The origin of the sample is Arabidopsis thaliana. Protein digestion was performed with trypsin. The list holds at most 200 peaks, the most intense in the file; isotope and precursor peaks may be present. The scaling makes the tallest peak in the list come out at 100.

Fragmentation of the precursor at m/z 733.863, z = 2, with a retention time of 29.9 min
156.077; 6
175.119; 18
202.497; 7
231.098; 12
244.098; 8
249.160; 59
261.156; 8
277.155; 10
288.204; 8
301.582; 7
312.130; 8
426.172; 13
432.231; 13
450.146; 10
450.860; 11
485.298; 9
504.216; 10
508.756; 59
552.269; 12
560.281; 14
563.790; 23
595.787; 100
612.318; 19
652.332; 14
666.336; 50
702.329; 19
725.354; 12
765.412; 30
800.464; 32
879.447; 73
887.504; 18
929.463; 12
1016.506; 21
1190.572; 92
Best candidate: YISSHNVAYWAR
Probability: 0.99
Could also be: none close
Modified residues: none
Elemental formula: C68H95N19O18
Calculated monoisotopic mass: 1465.7102 Da
Explained intensity: 74%
Cleavages seen: 9 of 11
Order not fixed by the main ion series: A8-Y9, W10-A11
Peak annotations:
175.119	y1 +R
432.231	y3 +WA
666.336	y5 +AY
765.412	y6 +V
879.447	y7 +N
1016.506	y8 +H
508.756	y8²⁺
552.269	y9²⁺ +S
1190.572	y10 +S
595.787	y10²⁺
652.332	y11²⁺ +I
277.155	b2 +YI
702.329	b6
249.160	a2
725.354	precursor-NH3²⁺
312.130	int. SSH
426.172	int. SSHN